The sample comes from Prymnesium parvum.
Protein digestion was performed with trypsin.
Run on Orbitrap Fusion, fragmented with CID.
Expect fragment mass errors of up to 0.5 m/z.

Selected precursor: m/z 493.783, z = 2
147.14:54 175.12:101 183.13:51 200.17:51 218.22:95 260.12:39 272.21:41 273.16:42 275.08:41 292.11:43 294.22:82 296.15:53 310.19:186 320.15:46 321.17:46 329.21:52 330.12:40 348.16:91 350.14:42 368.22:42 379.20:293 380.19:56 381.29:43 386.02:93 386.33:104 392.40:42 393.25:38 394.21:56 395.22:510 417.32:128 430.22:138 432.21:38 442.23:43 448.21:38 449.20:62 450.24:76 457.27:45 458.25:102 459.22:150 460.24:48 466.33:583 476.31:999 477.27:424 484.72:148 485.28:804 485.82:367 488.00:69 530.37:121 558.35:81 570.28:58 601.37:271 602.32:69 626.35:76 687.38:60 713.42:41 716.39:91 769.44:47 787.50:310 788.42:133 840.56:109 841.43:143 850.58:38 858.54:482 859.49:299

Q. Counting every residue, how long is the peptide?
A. Length: 10 residues.

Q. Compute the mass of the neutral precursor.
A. 985.551 Da, where the mass equals 2 times (m/z − 1.00728).

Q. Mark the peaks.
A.
147.14: y1
183.13: b2-NH3
218.22: y2
329.21: y3-NH3
368.22: b4-H2O
386.33: b4
417.32: y4
457.27: b5
484.72: p-H2O++
530.37: y5
601.37: y6
602.32: y6 13C
716.39: y7
787.50: y8
788.42: y8 13C
840.56: b9
841.43: y9-NH3
858.54: y9
859.49: y9 13C

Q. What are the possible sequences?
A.
#1 KAADAIAQAK - 0.99

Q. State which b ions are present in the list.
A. b4, b5 and b9.